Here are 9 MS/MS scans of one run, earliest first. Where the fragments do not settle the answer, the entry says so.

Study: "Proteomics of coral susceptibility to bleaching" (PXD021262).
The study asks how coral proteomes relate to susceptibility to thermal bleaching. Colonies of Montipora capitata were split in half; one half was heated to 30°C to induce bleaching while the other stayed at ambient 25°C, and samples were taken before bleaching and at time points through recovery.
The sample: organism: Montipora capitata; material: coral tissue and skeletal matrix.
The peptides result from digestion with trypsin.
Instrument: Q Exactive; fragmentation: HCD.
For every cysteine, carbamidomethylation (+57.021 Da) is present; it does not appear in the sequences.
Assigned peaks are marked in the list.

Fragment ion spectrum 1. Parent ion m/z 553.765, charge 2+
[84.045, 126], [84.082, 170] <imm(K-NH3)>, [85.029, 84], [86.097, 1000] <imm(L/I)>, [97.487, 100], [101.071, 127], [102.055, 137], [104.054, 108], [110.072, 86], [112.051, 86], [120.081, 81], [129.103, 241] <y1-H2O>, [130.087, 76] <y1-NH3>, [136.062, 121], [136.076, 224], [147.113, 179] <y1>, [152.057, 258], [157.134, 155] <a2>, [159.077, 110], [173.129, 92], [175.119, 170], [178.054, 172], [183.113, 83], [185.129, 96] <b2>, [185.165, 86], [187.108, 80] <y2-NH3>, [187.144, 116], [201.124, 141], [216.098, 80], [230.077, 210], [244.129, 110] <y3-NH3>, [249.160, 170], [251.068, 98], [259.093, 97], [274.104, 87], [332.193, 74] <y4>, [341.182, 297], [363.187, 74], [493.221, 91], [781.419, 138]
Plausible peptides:
1. IADVDCTAGGK, 0.65

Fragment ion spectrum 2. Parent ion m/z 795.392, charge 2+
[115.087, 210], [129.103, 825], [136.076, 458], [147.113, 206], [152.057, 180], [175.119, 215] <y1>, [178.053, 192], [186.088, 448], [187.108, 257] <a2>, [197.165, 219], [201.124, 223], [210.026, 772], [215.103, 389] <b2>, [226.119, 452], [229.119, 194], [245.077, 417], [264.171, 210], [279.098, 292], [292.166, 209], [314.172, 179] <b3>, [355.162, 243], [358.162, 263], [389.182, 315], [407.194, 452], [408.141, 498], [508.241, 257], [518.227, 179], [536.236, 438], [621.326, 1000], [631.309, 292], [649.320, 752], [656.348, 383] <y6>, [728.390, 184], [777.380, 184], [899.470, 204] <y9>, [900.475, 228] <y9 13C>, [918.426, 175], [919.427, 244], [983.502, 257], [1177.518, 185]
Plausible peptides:
1. DVVEVM[Oxidation]ATAPAQGQR isolated at M+2, 0.55

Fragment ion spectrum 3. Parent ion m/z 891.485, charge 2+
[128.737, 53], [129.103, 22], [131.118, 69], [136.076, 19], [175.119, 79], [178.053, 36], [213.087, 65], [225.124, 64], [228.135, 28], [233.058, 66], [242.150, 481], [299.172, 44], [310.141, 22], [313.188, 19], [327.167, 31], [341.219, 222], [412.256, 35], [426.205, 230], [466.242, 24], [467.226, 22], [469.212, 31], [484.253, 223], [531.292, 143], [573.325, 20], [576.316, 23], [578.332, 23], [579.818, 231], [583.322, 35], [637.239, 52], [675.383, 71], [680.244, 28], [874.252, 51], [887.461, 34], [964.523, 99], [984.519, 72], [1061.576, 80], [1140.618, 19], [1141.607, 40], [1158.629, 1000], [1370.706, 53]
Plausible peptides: not identified

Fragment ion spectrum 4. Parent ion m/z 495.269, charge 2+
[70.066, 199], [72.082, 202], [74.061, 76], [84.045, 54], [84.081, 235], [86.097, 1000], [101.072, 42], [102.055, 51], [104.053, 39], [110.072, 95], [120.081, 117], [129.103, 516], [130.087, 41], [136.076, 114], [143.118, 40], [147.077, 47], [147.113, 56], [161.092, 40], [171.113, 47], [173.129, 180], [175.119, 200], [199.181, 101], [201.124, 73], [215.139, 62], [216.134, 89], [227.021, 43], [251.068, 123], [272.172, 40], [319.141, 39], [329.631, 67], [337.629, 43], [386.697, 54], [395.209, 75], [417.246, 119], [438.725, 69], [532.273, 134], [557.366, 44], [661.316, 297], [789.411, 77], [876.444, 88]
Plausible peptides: no reliable match

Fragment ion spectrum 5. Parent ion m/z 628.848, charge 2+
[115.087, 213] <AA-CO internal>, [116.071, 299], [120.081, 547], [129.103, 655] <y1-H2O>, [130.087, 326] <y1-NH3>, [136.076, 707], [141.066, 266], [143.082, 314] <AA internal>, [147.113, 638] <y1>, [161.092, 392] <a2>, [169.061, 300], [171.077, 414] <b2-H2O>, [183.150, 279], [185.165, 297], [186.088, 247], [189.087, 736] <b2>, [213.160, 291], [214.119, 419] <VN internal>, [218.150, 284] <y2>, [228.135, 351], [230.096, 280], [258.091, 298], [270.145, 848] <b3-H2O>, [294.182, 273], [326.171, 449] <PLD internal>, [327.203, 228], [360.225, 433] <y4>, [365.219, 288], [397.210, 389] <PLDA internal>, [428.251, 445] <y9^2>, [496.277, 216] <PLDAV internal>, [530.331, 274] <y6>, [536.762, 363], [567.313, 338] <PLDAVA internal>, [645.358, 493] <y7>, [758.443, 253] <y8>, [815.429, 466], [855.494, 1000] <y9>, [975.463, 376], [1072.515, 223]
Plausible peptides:
1. STVNPLDAVAAAK, 0.99
PTMs: none | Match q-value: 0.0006 | Termini: one end was not made by the enzyme

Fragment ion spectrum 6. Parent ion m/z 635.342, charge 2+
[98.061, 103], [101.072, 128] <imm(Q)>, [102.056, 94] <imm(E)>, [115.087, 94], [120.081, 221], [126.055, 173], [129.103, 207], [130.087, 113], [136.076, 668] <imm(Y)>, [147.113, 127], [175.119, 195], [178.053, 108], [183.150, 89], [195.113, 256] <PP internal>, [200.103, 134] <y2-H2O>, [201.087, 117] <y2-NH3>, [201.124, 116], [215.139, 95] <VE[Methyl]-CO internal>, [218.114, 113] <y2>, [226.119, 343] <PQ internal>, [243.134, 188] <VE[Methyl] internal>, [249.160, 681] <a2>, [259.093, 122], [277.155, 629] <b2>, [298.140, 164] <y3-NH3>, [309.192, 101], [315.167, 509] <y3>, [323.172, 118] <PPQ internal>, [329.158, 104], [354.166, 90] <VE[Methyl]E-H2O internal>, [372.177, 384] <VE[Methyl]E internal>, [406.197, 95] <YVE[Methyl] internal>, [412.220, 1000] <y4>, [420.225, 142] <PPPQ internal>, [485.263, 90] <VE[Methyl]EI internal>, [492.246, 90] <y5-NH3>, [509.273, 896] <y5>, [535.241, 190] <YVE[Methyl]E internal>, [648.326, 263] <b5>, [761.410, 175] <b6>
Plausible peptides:
1. IYVE[Methyl]EIPPPQA, 0.45
2. IYVEE[Methyl]IPPPQA, 0.45

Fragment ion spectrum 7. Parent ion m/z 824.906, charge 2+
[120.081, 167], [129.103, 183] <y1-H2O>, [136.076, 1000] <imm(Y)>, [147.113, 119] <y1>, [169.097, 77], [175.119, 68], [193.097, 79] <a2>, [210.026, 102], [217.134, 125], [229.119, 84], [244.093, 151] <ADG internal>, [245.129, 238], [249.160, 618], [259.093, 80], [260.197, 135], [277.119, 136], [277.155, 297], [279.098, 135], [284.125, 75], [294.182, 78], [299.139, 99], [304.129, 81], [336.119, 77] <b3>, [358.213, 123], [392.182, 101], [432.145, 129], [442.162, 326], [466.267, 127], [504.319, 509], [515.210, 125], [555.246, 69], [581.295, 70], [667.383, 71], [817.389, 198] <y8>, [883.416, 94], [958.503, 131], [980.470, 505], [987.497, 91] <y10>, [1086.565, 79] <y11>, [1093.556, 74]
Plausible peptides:
1. GYDQVVGLPAMQADGK, 0.70

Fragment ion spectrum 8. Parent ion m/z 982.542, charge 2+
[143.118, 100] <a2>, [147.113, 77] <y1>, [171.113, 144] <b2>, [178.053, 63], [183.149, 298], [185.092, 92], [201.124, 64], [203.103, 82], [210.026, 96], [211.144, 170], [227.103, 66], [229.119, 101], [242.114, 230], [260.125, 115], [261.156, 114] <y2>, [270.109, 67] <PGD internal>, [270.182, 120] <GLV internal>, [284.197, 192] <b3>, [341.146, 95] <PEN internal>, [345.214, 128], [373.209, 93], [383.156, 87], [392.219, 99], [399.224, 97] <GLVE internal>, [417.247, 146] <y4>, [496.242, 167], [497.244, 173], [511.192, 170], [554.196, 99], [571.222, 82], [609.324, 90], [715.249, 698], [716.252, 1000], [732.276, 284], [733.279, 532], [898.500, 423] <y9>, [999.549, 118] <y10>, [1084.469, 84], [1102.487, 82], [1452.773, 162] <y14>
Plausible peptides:
1. IGLVEPENLTPGDLVGVNK, 0.90
PTMs: none | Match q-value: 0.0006 | Termini: one end was not made by the enzyme

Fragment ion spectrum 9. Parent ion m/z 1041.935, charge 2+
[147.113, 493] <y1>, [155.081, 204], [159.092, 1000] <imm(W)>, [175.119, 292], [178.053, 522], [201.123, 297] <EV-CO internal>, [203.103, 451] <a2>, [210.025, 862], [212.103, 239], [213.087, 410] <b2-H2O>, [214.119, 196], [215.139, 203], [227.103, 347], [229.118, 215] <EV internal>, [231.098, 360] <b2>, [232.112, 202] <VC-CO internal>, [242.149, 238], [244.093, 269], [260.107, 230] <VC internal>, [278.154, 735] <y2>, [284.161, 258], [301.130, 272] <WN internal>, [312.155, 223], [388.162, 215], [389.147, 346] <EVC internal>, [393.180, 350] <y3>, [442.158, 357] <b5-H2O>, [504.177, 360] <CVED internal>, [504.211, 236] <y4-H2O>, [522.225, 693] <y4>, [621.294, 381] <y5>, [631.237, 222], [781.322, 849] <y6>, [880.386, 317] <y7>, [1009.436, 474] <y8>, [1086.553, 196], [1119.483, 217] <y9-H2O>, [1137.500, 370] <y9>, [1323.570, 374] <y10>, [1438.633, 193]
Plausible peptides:
1. TQ[Deamidated]DGGWNWQEVCVEDMK, 0.85
2. TQDGGWN[Deamidated]WQEVCVEDMK, 0.05
PTMs: deamidation on Q2